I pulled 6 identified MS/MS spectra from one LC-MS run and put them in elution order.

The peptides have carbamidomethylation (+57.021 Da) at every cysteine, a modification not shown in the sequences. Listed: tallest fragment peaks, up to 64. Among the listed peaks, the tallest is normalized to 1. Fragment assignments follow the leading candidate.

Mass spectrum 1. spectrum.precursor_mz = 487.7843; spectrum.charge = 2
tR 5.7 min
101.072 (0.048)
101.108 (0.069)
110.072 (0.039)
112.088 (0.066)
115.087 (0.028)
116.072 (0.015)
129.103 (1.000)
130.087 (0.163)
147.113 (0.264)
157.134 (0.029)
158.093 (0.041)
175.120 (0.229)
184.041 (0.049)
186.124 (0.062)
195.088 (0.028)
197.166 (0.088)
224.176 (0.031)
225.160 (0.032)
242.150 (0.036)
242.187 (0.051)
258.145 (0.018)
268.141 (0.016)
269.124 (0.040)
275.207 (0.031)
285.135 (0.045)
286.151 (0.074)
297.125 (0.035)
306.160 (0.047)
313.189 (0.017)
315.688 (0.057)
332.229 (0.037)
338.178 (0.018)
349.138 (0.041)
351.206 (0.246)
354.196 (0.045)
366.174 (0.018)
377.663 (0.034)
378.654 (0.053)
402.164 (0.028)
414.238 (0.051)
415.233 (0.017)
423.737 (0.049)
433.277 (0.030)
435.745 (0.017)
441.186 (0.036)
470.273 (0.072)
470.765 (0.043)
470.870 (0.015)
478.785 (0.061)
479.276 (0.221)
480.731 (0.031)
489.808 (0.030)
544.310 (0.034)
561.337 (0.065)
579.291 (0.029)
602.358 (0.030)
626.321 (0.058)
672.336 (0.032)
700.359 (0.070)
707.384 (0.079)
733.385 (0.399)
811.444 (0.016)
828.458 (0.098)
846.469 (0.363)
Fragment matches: y1+ = 147.113 | y2+ = 275.207 | y3+ = 332.229 | y4+ = 433.277 | y5+ = 561.337 | y7+ = 733.385 | y8+ = 846.469 | y8++ = 423.737 | b2+ = 242.187 | b4+ = 414.238 | b7+ = 700.359 | b8+ = 828.458 | y1-H2O+ = 129.103 | y1-NH3+ = 130.087 | y5-NH3+ = 544.310 | b2-H2O+ = 224.176 | b2-NH3+ = 225.160 | b6-NH3+ = 626.321 | a1+ = 101.108 | prec-H2O++ = 478.785 | prec-NH3++ = 479.276 | internal GK = 186.124 | internal GDQT = 402.164 | internal QTGK = 415.233 | imm. Q = 101.072
Match: KLGDQTGKK (high, 99%)
Matched intensity: 64%

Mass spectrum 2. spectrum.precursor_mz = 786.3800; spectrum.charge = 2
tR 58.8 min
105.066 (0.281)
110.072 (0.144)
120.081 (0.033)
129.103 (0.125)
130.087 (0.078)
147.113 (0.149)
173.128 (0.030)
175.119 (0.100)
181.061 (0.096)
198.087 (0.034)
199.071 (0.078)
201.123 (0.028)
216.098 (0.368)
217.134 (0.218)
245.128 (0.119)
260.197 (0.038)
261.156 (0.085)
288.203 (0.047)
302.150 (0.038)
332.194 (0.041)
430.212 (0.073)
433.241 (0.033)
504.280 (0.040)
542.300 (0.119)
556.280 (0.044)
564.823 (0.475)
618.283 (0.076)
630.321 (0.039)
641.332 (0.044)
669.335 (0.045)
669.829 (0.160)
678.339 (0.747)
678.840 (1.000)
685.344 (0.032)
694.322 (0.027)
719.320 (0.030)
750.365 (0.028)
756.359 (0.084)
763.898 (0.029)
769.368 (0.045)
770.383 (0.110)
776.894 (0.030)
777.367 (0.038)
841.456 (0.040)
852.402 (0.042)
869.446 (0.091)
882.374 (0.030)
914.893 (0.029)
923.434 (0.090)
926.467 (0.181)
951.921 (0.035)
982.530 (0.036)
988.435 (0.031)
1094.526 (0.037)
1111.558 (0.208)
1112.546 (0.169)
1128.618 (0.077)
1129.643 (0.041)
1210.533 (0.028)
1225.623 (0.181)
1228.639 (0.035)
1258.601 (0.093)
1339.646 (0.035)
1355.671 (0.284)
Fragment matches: y1+ = 147.113 | y2+ = 261.156 | y3+ = 332.194 | y4+ = 433.241 | y5+ = 504.280 | y6+ = 641.332 | y7+ = 770.383 | y8+ = 869.446 | y9+ = 926.467 | y11+ = 1111.558 | y11++ = 556.280 | y12+ = 1258.601 | y13+ = 1355.671 | y13++ = 678.339 | b2+ = 216.098 | y1-H2O+ = 129.103 | y1-NH3+ = 130.087 | y11-NH3+ = 1094.526 | y13-H2O++ = 669.335 | y13-NH3++ = 669.829 | b2-H2O+ = 198.087 | b2-NH3+ = 199.071 | prec-NH3++ = 777.367 | internal PF-CO = 217.134 | internal PF = 245.128 | internal PFG = 302.150 | internal QPFG = 430.212 | imm. H = 110.072 | imm. F = 120.081 | y13++ M+1 = 678.840
Match: SQPFGQGVEHATANK picked at isotope +1 (fairly high, 90%)
Matched intensity: 65%

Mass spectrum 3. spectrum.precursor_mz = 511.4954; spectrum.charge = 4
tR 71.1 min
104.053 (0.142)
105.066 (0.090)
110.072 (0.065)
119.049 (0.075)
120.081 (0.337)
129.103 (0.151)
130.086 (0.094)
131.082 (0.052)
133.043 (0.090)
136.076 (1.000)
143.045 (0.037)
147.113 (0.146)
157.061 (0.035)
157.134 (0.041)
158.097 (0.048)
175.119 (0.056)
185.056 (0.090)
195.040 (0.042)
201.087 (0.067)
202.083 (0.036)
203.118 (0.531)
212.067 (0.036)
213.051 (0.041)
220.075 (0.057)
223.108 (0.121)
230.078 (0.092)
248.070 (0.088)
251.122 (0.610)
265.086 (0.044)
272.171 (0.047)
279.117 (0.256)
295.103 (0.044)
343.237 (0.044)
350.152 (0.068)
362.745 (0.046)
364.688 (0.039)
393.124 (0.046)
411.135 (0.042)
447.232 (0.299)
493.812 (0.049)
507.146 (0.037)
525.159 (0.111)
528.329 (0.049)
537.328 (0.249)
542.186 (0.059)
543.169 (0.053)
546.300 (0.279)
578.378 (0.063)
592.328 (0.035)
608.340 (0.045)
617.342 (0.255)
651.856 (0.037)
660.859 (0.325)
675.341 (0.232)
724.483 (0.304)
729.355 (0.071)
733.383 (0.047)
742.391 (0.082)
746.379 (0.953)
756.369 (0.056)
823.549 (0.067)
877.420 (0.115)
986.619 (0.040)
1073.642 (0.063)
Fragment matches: y1+ = 147.113 | y3+ = 343.237 | y6+ = 724.483 | y6++ = 362.745 | y7+ = 823.549 | y8+ = 986.619 | y8++ = 493.812 | y9+ = 1073.642 | y9++ = 537.328 | y10++ = 617.342 | y11++ = 660.859 | y12++ = 742.391 | b2+ = 230.078 | y1-H2O+ = 129.103 | y1-NH3+ = 130.086 | y10-H2O++ = 608.340 | y11-H2O++ = 651.856 | y12-H2O++ = 733.383 | b2-H2O+ = 212.067 | b2-NH3+ = 213.051 | b6-H2O+ = 542.186 | b6-NH3+ = 543.169 | a2+ = 202.083 | internal YSC-H2O = 393.124 | internal YSC = 411.135 | internal PRKPV = 578.378 | imm. C(cam) = 133.043 | imm. Y = 136.076
Match: DNGN(deam)GTYSCSYVPRKPVK (fairly high, 95%)
Matched intensity: 40%

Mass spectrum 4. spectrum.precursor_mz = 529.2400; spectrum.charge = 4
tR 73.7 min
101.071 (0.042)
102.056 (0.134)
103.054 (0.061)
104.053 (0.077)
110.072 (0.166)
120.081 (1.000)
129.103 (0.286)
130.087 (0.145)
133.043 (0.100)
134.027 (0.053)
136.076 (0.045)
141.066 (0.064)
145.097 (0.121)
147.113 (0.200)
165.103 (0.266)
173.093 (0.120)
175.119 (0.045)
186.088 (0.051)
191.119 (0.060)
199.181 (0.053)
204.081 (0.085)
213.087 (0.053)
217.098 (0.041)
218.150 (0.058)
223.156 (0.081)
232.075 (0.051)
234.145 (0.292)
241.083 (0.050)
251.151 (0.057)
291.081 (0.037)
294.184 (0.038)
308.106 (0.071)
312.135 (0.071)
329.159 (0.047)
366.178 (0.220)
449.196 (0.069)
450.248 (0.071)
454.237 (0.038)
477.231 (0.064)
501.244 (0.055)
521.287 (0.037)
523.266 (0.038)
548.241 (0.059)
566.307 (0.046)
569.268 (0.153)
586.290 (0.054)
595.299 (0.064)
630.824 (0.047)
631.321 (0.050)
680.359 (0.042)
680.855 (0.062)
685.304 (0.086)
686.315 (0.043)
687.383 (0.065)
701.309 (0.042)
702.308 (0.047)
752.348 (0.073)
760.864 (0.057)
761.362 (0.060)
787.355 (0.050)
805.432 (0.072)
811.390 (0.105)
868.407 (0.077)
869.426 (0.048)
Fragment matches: y1+ = 147.113 | y2+ = 234.145 | y5+ = 477.231 | y10++ = 566.307 | y11++ = 630.824 | y12++ = 680.359 | y15++ = 868.407 | b2+ = 308.106 | y1-H2O+ = 129.103 | y1-NH3+ = 130.087 | imm. E = 102.056 | imm. F = 120.081 | imm. C(cam) = 133.043 | y11++ M+1 = 631.321 | y12++ M+1 = 680.855
Match: FCAN(deam)TCVECRKPIGADSK (fairly high, 90%)
Matched intensity: 43%

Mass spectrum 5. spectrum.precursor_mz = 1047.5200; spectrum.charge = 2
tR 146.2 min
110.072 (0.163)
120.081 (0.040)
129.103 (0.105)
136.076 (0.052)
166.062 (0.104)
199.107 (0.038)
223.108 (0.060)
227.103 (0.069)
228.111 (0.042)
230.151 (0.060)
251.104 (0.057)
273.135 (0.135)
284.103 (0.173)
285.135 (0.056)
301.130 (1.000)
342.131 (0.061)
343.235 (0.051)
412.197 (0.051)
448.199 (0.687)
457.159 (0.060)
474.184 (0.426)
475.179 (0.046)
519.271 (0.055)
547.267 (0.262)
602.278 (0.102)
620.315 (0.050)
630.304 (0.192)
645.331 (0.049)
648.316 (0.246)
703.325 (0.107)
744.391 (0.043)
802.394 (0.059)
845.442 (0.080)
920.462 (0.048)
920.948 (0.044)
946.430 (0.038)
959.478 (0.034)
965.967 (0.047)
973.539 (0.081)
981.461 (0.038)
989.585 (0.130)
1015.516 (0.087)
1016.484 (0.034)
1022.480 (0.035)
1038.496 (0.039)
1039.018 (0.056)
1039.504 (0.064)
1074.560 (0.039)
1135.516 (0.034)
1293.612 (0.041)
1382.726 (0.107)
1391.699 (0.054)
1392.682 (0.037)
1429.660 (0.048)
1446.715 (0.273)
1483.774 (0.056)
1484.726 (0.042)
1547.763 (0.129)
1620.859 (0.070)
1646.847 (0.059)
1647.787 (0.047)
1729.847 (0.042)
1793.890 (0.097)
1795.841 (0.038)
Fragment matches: y4+ = 474.184 | y5+ = 602.278 | y6+ = 703.325 | y7+ = 802.394 | y13+ = 1446.715 | y14+ = 1547.763 | y15+ = 1646.847 | y16+ = 1793.890 | b2+ = 301.130 | b3+ = 448.199 | b4+ = 547.267 | b5+ = 648.316 | b12+ = 1391.699 | b14+ = 1620.859 | y4-NH3+ = 457.159 | y13-CH4SO+ = 1382.726 | y14-CH4SO+ = 1483.774 | b5-H2O+ = 630.304 | a2+ = 273.135 | a4+ = 519.271 | a5+ = 620.315 | prec-CH4SO++ = 1015.516 | internal TP = 199.107 | internal PE = 227.103 | internal TK = 230.151 | internal HF = 285.135 | internal PED = 342.131 | internal PLTSM(ox)V = 645.331 | imm. H = 110.072 | imm. F = 120.081 | imm. Y = 136.076
Match: YHFVTPLTSM(ox)VVTKPEDN (fairly high, 90%)
Matched intensity: 72%

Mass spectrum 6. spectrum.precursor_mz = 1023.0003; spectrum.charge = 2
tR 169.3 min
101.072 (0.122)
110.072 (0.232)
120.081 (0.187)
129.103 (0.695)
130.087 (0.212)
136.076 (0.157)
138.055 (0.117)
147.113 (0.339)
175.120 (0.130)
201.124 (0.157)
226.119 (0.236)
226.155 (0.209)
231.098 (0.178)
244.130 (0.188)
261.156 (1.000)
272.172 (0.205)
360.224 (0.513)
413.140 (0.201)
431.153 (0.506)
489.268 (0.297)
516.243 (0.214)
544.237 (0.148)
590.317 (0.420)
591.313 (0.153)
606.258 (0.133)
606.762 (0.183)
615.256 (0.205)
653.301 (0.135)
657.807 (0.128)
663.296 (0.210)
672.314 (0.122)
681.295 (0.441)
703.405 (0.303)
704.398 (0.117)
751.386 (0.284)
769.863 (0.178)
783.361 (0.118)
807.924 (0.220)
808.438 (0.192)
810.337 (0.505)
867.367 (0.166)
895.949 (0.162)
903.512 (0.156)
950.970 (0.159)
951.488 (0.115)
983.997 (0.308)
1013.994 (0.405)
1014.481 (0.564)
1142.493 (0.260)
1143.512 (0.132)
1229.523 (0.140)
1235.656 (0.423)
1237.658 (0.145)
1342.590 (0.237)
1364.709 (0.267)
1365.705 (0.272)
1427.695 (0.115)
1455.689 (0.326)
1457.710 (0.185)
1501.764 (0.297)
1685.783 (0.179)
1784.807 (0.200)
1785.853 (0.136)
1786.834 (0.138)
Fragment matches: y1+ = 147.113 | y2+ = 261.156 | y3+ = 360.224 | y4+ = 489.268 | y5+ = 590.317 | y6+ = 703.405 | y8+ = 903.512 | y11+ = 1235.656 | y12+ = 1364.709 | y13+ = 1501.764 | y13++ = 751.386 | y14++ = 807.924 | y18++ = 950.970 | b6+ = 431.153 | b7+ = 544.237 | b8+ = 681.295 | b9+ = 810.337 | b10+ = 867.367 | b12+ = 1142.493 | b13+ = 1229.523 | b13++ = 615.256 | b14+ = 1342.590 | b15+ = 1455.689 | b17+ = 1685.783 | y1-H2O+ = 129.103 | y1-NH3+ = 130.087 | y2-NH3+ = 244.130 | b6-H2O+ = 413.140 | b8-H2O+ = 663.296 | b13-H2O++ = 606.258 | b16-H2O++ = 769.863 | a7+ = 516.243 | a8+ = 653.301 | a15+ = 1427.695 | prec-H2O++ = 1013.994 | prec-NH3++ = 1014.481 | internal SL = 201.124 | internal TE = 231.098 | imm. Q = 101.072 | imm. H = 110.072 | imm. F = 120.081 | b13-H2O++ M+1 = 606.762 | y12+ M+1 = 1365.705
Match: SGGGGDIHQ(deam)GFQSLLTEVNK (high, 99%)
Matched intensity: 78%

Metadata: Organism(s): Homo sapiens. Experimental condition: material: cells; extract: HLA class I bound peptides (immunoprecipitation); fraction: SCX fraction 2. Frag. method: HCD.